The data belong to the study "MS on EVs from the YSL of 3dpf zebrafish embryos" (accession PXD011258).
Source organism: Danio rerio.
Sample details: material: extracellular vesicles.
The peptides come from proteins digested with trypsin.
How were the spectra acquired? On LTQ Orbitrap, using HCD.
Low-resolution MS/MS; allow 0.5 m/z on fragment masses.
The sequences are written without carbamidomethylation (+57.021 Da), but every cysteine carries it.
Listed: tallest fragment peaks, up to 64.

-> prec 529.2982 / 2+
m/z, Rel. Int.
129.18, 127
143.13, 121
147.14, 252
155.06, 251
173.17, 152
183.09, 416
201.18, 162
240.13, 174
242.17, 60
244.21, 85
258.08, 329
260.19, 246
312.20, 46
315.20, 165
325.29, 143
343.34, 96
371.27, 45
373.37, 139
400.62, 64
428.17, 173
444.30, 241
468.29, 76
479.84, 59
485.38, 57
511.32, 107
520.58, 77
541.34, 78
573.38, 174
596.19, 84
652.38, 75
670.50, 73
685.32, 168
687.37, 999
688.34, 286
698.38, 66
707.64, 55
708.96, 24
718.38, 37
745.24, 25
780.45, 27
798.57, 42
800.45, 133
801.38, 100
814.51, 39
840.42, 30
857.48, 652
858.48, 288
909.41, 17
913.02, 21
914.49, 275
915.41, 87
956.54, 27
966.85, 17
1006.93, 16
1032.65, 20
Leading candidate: (ac)-TGGINEALLK
Estimated confidence: 85%
Modified residues: acetylation on the N-terminus
Precursor error: +0.3 ppm
Share of listed intensity explained: 74%
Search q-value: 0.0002
Order not fixed by the main ion series: none
Marked peaks:
129.18	y1-H2O
147.14	y1
173.17	a2
183.09	b2-H2O
201.18	b2
240.13	b3-H2O
242.17	y2-H2O
258.08	b3
260.19	y2
371.27	b4
373.37	y3
444.30	y4
468.29	b5-NH3
485.38	b5
573.38	y5
596.19	b6-H2O
670.50	y6-NH3
685.32	b7
687.37	y6
688.34	y6 13C
780.45	b8-H2O
798.57	b8
800.45	y7
840.42	y8-NH3
857.48	y8
858.48	y8 13C
914.49	y9
915.41	y9 13C